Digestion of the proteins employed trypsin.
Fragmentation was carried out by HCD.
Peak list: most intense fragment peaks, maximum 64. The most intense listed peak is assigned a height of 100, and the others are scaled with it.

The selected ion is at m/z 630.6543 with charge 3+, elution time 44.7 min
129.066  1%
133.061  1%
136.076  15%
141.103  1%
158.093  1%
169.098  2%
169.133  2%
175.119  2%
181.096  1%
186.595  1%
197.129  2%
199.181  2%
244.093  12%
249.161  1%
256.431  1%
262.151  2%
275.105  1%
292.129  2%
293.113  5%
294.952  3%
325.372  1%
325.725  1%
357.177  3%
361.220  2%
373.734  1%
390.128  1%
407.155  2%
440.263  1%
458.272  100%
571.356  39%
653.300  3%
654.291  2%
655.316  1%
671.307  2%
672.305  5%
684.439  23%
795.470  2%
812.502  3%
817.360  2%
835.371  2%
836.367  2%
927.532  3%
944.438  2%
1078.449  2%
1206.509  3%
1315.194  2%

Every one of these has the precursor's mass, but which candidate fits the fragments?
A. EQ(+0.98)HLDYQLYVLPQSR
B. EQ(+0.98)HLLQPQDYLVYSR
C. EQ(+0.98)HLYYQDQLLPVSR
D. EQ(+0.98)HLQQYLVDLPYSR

Result: C, EQ(+0.98)HLYYQDQLLPVSR.

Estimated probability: 0.85
Labelled peaks:
136.076  Y immonium
158.093  y1-NH3
169.133  int(PV-CO)
175.119  y1
197.129  int(PV)
244.093  int(QD)
262.151  y2
292.129  int(YQ)
357.177  int(DQL)
361.220  y3
407.155  int(YQD)
440.263  y4-H2O
458.272  y4
571.356  y5
654.291  b5-H2O
672.305  b5
684.439  y6
795.470  y7-NH3
812.502  y7
817.360  b6-H2O
835.371  b6
927.532  y8
1078.449  b8
1206.509  b9